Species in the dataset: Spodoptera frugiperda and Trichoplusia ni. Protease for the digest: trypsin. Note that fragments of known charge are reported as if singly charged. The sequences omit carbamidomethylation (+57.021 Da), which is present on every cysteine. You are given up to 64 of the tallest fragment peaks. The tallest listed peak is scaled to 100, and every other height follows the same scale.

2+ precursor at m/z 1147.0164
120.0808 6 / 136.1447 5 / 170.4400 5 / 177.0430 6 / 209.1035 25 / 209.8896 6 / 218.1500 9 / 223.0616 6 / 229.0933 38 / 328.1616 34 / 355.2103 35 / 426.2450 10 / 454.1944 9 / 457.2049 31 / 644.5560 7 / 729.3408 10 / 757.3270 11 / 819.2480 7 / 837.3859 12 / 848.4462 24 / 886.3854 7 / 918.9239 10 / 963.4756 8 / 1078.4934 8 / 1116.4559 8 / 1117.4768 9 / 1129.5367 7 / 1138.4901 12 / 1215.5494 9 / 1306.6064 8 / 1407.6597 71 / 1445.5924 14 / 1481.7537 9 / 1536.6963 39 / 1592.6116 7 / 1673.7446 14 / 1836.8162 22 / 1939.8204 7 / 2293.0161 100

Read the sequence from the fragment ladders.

From precursor m/z 1147.0164 and charge 2+, the neutral mass comes to 2292.018 Da.

Reading the y ions from the C-terminus, with water plus a proton (19.018) as the start:
y2 218.1500: +199.1322 = a gap (could be A + K, in either order)
y3 355.2103: +137.0603 = H
y4 426.2450: +71.0347 = A
y(n) 848.4462: +422.2012 = a gap of unknown composition
y(n) 963.4756: +115.0294 = D
y(n) 1078.4934: +115.0178 = D
y(n) 1306.6064: +228.1130 = a gap (could be D + L/I, or E + V, or M + P, in either order)
y(n) 1407.6597: +101.0533 = T
y(n) 1536.6963: +129.0366 = E
y(n) 1673.7446: +137.0483 = H
y(n) 1836.8162: +163.0716 = Y
From the final y ion to the full peptide (MH+): 456.21 = a gap of unknown composition

Take a proton (1.007) as the start and read the b series from the N-terminus:
b2 229.0933: +228.0860 = a gap (could be M + P, or N + N, in either order)
b3 328.1616: +99.0683 = V
b4 457.2049: +129.0433 = E
b6 757.3270: +300.1221 = a gap (could be H + Y, or N + W, in either order)
b7 886.3854: +129.0584 = E
b9 1116.4559: +230.0705 = a gap (could be D + D, or E + T, in either order)
b(n) 1445.5924: +329.1365 = a gap of unknown composition

From b 1116.4559, y 1306.6064 and the neutral mass: 129.03 = E
From b 1116.4559, y 1078.4934 and the neutral mass: 99.08 = V

What the steps support is <gap 228.0860>VEYHETEVDD<gap 422.2012>AH<gap 199.1322>; they leave the rest open.

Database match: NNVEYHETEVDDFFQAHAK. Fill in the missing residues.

228.0860 = NN (calculated 228.086)
422.2012 = FFQ (calculated 422.195)
199.1322 = AK (calculated 199.132)
Whole peptide: calculated 2292.008 Da, measured 2292.018.

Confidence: 99%
Fragment matches: 120.0808 -> imm(F), 209.1035 -> internal AH, 218.1500 -> y2, 229.0933 -> b2, 328.1616 -> b3, 355.2103 -> y3, 426.2450 -> y4, 457.2049 -> b4, 757.3270 -> b6, 837.3859 -> y14++, 848.4462 -> y7, 886.3854 -> b7, 918.9239 -> y15++, 963.4756 -> y8, 1078.4934 -> y9, 1116.4559 -> b9, 1138.4901 -> parent-NH3++, 1215.5494 -> b10, 1306.6064 -> y11, 1407.6597 -> y12, 1445.5924 -> b12, 1536.6963 -> y13, 1673.7446 -> y14, 1836.8162 -> y15, 2293.0161 -> parent